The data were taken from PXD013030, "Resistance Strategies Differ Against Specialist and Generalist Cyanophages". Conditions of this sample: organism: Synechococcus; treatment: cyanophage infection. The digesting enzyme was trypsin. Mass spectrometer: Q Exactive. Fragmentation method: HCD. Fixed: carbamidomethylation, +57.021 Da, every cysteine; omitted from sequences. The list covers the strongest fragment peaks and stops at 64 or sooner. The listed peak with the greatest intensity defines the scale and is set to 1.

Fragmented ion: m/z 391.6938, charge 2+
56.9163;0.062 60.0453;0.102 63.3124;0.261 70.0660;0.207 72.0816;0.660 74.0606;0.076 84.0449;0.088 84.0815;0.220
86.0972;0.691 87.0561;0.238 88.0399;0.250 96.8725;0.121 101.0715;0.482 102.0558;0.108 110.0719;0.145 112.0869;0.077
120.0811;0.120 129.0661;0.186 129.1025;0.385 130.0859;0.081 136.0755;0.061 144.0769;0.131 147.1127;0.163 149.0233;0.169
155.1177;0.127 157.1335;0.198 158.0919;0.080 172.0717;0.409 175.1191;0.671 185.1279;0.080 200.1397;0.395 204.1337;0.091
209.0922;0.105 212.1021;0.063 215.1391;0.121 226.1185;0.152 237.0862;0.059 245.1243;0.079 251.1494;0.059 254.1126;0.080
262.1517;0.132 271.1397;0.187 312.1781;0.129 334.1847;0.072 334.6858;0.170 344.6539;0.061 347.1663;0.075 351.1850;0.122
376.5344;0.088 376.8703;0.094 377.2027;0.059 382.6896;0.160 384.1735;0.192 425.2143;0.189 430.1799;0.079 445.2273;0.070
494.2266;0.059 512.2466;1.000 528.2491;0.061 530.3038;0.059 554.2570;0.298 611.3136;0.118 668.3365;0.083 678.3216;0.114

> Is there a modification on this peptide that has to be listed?
No, there is none to report.

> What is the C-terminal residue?
Arginine [R].

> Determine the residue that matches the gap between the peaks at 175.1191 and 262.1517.
The gap is 87.0326, which matches serine (S), residue mass 87.0320.

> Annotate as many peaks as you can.
* 175.1191 = y1
* 262.1517 = y2
* 425.2143 = y3
* 512.2466 = y4
* 611.3136 = y5
* 668.3365 = y6
* 172.0717 = b2
* 271.1397 = b3
* 158.0919 = y1-NH3
* 245.1243 = y2-NH3
* 254.1126 = b3-NH3
* 87.0561 = a1
* 144.0769 = a2
* 382.6896 = precursor-H2O^2
* 60.0453 = immonium S
* 72.0816 = immonium V
* 112.0869 = immonium R-NH3
* 136.0755 = immonium Y

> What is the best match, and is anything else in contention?
NGVSYSR, probability 99%

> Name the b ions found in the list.
b2 and b3.

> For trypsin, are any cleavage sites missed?
Zero.